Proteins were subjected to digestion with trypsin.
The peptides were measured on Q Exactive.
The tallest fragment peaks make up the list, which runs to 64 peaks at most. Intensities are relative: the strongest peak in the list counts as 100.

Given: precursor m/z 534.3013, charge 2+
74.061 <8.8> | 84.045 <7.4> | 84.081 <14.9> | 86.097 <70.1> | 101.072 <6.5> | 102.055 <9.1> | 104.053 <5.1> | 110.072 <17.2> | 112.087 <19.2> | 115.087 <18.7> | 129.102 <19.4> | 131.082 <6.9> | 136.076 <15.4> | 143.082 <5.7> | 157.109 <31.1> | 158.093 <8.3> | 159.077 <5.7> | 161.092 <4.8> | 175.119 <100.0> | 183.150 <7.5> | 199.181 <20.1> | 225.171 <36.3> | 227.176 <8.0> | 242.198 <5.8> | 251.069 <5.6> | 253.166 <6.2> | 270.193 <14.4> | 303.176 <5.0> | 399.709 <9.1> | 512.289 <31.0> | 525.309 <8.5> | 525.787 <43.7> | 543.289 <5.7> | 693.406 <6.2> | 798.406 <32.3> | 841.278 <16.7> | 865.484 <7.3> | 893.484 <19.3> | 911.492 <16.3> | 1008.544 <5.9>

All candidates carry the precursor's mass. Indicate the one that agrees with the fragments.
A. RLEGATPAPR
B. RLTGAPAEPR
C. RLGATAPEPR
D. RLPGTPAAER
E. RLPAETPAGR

Best fit: D

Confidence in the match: 99%
Assignments: 175.119 (y1) | 86.097 (imm. L/I) | 525.787 (prec-NH3++) | 798.406 (y8) | 157.109 (y1-H2O) | 893.484 (b9) | 112.087 (imm. R-NH3) | 115.087 (internal AA-CO) | 911.492 (y9) | 270.193 (b2) | 399.709 (y8++) | 102.055 (imm. E) | 74.061 (imm. T) | 525.309 (b5) | 158.093 (y1-NH3) | 84.045 (imm. E-H2O) | 865.484 (a9) | 131.082 (internal GT-CO) | 693.406 (b7) | 253.166 (b2-NH3) | 242.198 (a2) | 543.289 (y5) | 159.077 (internal GT) | 143.082 (internal AA) | 303.176 (b6-NH3++)